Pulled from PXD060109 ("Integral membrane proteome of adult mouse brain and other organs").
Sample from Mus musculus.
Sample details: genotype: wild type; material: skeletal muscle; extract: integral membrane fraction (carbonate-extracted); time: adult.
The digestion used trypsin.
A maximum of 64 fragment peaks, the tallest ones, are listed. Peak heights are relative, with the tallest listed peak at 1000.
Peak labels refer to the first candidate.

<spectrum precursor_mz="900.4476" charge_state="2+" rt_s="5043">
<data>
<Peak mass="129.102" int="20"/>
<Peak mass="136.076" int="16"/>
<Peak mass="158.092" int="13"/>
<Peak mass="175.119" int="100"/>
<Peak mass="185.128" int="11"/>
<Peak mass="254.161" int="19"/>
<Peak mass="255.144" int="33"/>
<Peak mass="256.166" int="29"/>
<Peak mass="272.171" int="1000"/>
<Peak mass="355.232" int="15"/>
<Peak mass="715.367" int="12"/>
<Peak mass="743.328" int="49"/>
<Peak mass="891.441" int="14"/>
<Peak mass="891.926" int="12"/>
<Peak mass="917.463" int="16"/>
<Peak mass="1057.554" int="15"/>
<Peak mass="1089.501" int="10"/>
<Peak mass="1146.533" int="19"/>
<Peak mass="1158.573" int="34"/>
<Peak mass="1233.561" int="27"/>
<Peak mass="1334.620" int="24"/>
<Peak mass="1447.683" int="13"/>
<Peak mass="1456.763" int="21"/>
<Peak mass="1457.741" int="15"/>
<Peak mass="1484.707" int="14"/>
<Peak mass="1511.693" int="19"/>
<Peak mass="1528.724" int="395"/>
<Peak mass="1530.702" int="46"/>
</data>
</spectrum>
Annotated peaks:
ion	m/z
y1-NH3	158.092
y1	175.119
y2-H2O	254.161
y2-NH3	255.144
y2	272.171
y6	715.367
b6	743.328
precursor-H2O^2	891.441
precursor-NH3^2	891.926
y9	1057.554
b13-NH3	1511.693
b13	1528.724
Candidate: (fo)-NIDRTDLQTITNDPR
ID confidence: 30%
Also possible: NIDRT(fo)DLQTITNDPR, 5%